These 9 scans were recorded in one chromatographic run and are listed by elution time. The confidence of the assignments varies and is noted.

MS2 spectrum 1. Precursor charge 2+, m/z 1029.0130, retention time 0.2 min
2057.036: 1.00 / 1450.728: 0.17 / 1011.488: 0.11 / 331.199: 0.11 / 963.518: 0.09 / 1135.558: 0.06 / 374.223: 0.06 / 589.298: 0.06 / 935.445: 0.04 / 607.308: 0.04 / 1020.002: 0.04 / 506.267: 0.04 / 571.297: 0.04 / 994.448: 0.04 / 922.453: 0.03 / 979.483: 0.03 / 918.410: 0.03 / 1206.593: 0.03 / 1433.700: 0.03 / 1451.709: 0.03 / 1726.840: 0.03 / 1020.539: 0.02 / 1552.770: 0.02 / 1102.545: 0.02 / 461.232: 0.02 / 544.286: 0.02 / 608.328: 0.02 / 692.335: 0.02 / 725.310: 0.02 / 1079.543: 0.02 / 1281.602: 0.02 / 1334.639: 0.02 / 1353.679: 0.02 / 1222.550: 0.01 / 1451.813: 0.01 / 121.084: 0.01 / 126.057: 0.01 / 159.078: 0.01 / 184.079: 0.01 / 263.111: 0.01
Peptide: ISTGFTPFAGN(+0.98)GFTLDVPSK
Confidence: 90%
Order taken from the database: I1-F5, G12-V17, P18-K20
Explained peaks: 331.199 is y3, 963.518 is y9, 1135.558 is y11, 1206.593 is y12, 1353.679 is y13, 1450.728 is y14, 506.267 is b5, 607.308 is b6, 922.453 is b9, 979.483 is b10, 1726.840 is b17, 1433.700 is y14-NH3, 589.298 is b6-H2O, 1281.602 is b13-NH3, 1020.002 is p-H2O++, 2057.036 is p

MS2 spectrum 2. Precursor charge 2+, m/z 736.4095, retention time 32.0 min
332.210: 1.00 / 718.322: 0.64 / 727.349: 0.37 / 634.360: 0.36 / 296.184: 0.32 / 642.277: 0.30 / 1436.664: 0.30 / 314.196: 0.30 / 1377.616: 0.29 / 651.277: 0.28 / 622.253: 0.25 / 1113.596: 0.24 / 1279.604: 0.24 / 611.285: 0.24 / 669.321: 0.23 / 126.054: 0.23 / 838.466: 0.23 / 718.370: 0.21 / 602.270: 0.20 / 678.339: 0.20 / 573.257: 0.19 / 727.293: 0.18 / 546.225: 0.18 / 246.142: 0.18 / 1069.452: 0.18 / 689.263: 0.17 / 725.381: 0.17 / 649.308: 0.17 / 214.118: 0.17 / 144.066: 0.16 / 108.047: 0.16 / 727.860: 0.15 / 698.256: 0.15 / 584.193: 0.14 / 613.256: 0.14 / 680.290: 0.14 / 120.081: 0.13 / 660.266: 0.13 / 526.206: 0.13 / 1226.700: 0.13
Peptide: NVVDPSLIAGFIVQ
Confidence: 55%
Explained peaks: 246.142 is y2, 634.360 is y6, 214.118 is b2, 725.381 is b7, 838.466 is b8, 1113.596 is b11, 1226.700 is b12, 120.081 is immonium F

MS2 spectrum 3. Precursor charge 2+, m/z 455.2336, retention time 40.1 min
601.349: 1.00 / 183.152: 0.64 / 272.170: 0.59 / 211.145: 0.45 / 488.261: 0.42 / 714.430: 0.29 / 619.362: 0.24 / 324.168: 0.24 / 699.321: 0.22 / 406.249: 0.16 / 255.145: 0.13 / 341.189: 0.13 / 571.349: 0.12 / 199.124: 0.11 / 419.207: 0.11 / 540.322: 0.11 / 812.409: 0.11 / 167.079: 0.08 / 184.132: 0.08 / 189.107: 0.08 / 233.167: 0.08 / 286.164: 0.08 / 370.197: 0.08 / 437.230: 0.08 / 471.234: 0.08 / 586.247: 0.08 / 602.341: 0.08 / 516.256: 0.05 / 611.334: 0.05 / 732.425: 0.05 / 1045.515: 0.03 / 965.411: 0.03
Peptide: PILFS(+79.97)PR
Confidence: 50%
Other candidates: PLLFS(+79.97)PR (confidence 50%)
Explained peaks (best match): 272.170 is y2, 586.247 is y4, 699.321 is y5, 812.409 is y6, 211.145 is b2, 255.145 is y2-NH3, 341.189 is y3-H3PO4, 488.261 is y4-H3PO4, 601.349 is y5-H3PO4, 714.430 is y6-H3PO4, 540.322 is b5-H3PO4, 183.152 is a2, 406.249 is p-H3PO4++

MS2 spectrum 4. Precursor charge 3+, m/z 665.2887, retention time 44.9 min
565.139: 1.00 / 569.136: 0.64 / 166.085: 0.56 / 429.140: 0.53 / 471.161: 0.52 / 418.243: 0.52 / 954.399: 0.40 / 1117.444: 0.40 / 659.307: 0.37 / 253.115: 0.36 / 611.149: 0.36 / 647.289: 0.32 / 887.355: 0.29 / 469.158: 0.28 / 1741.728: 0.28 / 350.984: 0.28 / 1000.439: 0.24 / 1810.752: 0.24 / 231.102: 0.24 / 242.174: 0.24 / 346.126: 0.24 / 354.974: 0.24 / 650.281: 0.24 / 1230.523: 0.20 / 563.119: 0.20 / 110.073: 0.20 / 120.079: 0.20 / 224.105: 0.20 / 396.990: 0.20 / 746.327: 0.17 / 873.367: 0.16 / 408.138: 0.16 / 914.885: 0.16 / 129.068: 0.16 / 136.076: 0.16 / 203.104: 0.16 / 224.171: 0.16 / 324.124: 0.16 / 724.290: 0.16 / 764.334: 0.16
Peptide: TEDINHEDYLNGPNESF
Confidence: 90%
Order taken from the database: T1-E2, I4-D8, G12-E15
Explained peaks: 166.085 is y1, 253.115 is y2, 650.281 is y6, 764.334 is y7, 231.102 is b2, 346.126 is b3, 954.399 is b8, 1117.444 is b9, 1230.523 is b10, 1741.728 is b15, 914.885 is b16++, 873.367 is y15-H2O++, 1810.752 is b16-H2O, 203.104 is a2, 408.138 is int. EDY, 110.073 is immonium H, 120.079 is immonium F, 136.076 is immonium Y

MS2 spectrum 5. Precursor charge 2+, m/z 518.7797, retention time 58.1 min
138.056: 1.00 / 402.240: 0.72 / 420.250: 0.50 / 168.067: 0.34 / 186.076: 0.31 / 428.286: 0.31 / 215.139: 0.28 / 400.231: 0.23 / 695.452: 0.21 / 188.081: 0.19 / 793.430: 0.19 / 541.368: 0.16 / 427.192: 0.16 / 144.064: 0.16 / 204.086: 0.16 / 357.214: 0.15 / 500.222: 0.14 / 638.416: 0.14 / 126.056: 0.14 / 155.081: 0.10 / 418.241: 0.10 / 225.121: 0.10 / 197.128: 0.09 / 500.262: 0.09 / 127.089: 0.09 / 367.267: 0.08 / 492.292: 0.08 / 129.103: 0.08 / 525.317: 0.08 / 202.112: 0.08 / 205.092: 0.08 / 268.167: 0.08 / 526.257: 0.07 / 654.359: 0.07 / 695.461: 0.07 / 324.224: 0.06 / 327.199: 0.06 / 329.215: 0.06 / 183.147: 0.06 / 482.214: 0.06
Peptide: ELGPLVS(+79.97)LK at M+1
Confidence: 99%
Order taken from the database: E1-L2, G3-L5, S7-K9
Explained peaks: 427.192 is y3, 526.257 is y4, 793.430 is y7, 129.103 is y1-H2O, 329.215 is y3-H3PO4, 428.286 is y4-H3PO4, 541.368 is y5-H3PO4, 638.416 is y6-H3PO4, 695.452 is y7-H3PO4, 225.121 is b2-H2O, 215.139 is a2, 268.167 is int. LGP

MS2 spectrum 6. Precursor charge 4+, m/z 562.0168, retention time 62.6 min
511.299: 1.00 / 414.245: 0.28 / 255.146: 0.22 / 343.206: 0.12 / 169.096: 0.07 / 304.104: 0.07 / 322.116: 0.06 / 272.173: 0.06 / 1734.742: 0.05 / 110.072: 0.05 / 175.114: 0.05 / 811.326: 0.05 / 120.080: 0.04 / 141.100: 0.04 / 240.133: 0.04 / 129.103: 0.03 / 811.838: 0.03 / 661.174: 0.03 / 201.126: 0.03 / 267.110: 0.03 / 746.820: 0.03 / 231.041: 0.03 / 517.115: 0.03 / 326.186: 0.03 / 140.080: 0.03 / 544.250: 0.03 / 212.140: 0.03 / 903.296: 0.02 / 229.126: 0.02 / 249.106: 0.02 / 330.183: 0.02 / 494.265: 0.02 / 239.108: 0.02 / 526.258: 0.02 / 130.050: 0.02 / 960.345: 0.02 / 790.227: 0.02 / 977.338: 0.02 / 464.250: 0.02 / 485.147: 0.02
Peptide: DC(+305.07)HELGKFDLTGIPAAPR
Confidence: 35%
Explained peaks: 272.173 is y2, 343.206 is y3, 414.245 is y4, 511.299 is y5, 661.174 is b3, 790.227 is b4, 903.296 is b5, 811.326 is b12++, 1734.742 is b13, 255.146 is y2-NH3, 326.186 is y3-NH3, 494.265 is y5-NH3, 141.100 is int. PA-CO, 169.096 is int. PA, 240.133 is int. PAA, 267.110 is int. HE, 110.072 is immonium H, 120.080 is immonium F

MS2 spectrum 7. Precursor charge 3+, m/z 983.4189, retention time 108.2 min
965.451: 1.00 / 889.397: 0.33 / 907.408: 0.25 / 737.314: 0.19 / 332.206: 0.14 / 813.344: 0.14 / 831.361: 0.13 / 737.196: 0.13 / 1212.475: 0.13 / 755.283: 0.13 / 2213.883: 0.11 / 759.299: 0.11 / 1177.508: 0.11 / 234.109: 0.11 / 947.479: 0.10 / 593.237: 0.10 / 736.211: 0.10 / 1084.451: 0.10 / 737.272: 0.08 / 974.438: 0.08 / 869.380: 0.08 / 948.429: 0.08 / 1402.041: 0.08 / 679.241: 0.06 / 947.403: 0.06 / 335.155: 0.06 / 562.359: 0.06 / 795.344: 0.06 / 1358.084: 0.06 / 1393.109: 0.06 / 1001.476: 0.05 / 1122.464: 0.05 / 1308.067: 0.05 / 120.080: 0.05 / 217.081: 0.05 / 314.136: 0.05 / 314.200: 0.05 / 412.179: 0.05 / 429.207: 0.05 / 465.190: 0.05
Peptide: DNDEERPDLQNFDFESQYLEETSQ
Confidence: 90%
Order taken from the database: D1-R6, P7-L9, Q10-F12, D13-Q17, Y18-L19, S23-Q24
Explained peaks: 234.109 is y2, 335.155 is y3, 593.237 is y5, 869.380 is y7, 759.299 is b6, 1084.451 is b9, 737.314 is b12++, 1358.084 is b22++, 217.081 is y2-NH3, 120.080 is immonium F

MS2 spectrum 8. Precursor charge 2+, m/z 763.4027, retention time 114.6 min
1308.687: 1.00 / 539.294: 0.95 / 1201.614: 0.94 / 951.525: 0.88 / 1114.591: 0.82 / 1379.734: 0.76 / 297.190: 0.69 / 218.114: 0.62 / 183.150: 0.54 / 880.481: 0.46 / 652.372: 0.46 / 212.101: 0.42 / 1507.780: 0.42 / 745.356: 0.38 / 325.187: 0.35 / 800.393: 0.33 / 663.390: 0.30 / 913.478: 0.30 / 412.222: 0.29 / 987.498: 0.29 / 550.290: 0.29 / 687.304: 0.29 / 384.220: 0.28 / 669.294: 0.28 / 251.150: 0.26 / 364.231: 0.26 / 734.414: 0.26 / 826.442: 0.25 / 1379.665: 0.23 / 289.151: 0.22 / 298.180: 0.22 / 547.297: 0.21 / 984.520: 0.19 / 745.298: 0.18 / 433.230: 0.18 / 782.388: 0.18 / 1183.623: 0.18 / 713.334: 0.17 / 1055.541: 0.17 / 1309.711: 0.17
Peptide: GGPISYADLIHIAAQ
Confidence: 99%
Order taken from the database: G1-P3, D8-L9, H11-I12
Explained peaks: 218.114 is y2, 289.151 is y3, 539.294 is y5, 652.372 is y6, 880.481 is y8, 951.525 is y9, 1114.591 is y10, 1201.614 is y11, 212.101 is b3, 325.187 is b4, 412.222 is b5, 987.498 is b10, 1308.687 is b13, 1379.734 is b14, 1183.623 is y11-H2O, 297.190 is a4, 251.150 is int. IH, 364.231 is int. LIH

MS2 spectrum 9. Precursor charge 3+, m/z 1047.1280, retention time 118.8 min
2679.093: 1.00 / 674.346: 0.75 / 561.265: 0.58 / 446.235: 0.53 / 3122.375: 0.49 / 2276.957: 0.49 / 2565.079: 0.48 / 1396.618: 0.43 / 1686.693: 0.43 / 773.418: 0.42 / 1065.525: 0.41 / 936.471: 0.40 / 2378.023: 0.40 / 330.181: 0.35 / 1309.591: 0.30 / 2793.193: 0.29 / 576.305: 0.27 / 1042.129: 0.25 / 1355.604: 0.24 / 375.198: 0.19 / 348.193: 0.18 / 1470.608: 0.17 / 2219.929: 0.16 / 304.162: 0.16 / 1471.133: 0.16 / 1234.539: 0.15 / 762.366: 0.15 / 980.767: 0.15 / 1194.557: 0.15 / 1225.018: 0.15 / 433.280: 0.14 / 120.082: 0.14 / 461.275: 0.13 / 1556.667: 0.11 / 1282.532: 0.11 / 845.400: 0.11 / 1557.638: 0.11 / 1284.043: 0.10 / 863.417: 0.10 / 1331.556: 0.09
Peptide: VTFLDGETGAENVVEC(+57.02)SDEEYVLDAAER + a sodium ion in place of a proton (+21.982 Da) (site open)
Confidence: 90%
Explained peaks: 304.162 is y2, 375.198 is y3, 446.235 is y4, 561.265 is y5, 674.346 is y6, 773.418 is y7, 936.471 is y8, 1065.525 is y9, 1194.557 is y10, 1309.591 is y11, 1396.618 is y12, 1556.667 is y13, 2219.929 is y19, 2276.957 is y20, 2378.023 is y21, 1282.532 is y23++, 2679.093 is y24, 348.193 is b3, 461.275 is b4, 576.305 is b5, 762.366 is b7, 863.417 is b8, 1234.539 is b12, 1331.556 is y24-NH3++, 330.181 is b3-H2O, 845.400 is b8-H2O, 433.280 is a4, 120.082 is immonium F

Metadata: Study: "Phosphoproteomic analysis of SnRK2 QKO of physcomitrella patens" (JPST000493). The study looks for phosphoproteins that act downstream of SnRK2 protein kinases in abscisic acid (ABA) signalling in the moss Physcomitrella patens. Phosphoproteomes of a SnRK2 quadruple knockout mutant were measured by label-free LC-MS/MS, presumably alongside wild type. Sample details: organism: Physcomitrella patens. Digestion was done with trypsin. The instrument in this experiment was TripleTOF 5600.